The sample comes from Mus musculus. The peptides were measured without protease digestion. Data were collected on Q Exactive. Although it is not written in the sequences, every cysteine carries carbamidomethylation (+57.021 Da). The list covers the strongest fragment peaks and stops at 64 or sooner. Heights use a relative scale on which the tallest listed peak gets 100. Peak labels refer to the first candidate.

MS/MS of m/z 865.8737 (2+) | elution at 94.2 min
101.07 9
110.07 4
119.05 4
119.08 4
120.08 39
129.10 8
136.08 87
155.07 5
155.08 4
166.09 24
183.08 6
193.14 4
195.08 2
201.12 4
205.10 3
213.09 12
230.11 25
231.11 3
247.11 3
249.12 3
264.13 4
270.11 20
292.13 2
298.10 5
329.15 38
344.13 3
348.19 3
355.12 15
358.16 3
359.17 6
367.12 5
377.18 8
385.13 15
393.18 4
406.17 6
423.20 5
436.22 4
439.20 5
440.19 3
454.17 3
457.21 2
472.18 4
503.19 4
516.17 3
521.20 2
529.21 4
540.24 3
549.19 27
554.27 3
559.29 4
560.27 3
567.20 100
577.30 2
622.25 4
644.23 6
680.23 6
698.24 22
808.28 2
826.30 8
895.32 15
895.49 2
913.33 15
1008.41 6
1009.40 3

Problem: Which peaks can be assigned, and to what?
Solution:
166.09 y1 +F
329.15 y2 +Y
457.21 y3 +Q
183.08 b2 +[-17.0265]-QA
298.10 b3 +D
355.12 b4 +G
567.20 b6 +PD
698.24 b7 +M
826.30 b8 +Q
913.33 b9 +S
439.20 y3-H2O
540.24 y4-H2O
549.19 b6-H2O
680.23 b7-H2O
808.28 b8-H2O
895.32 b9-H2O
1008.41 b10-H2O
1009.40 b10-NH3
155.08 a2
270.11 a3
201.12 int. SL
213.09 int. PD
230.11 int. TQ
231.11 int. FT-H2O
249.12 int. FT
264.13 int. QY-CO
292.13 int. QY
344.13 int. PDM
348.19 int. SLF
359.17 int. FTQ-H2O
377.18 int. FTQ
385.13 int. DGPD
393.18 int. TQY
472.18 int. PDMQ
101.07 Q immonium
120.08 F immonium
136.08 Y immonium

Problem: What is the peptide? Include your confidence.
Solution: [-17.0265]-QADGPDMQSLFTQYF 99%

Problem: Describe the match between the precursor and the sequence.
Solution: By calculation the m/z is 865.8720, which means an error of +2.0 ppm.

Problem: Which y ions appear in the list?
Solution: y1, y2 and y3.